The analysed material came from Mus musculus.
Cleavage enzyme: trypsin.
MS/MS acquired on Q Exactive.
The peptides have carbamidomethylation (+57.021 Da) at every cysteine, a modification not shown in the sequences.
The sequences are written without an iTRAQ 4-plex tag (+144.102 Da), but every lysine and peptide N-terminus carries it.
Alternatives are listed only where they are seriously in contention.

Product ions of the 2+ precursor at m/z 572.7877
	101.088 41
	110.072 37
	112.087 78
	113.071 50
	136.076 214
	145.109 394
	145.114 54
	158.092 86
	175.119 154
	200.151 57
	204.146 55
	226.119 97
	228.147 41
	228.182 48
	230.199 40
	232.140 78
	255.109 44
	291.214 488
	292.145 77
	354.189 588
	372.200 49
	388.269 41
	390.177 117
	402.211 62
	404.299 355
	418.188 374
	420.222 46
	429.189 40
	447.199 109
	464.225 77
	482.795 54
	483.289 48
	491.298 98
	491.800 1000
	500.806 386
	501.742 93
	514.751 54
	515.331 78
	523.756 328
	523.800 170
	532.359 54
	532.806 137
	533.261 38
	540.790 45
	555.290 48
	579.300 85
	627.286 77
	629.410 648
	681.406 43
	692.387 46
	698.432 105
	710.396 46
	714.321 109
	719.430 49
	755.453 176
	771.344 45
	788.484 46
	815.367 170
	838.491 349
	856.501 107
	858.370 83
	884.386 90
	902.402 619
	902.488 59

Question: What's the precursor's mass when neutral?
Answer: 1143.561 Da; that is (m/z − 1.00728) times 2.

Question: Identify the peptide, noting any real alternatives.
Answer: M[Oxidation]GS[Phospho]PQLK
Confidence: 99%

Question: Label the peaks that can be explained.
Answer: intact tag = 145.109, y1 = 291.214, b1 = 292.145, y2 = 404.299, b3-H3PO4 = 418.188, y3-NH3 = 515.331, precursor-H3PO4(2+) = 523.800, y3 = 532.359, precursor-CH4SO(2+) = 540.790, y4 = 629.410, y5-H3PO4 = 698.432, y6-H3PO4 = 755.453

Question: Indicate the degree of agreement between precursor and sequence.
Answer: Computed m/z 572.7874, giving +0.5 ppm error.

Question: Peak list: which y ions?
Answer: y1, y2, y3 and y4.

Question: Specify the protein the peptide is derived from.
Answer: Centrosomal protein of 68 kDa (Cep68, Q8C0D9), residues 417 to 423.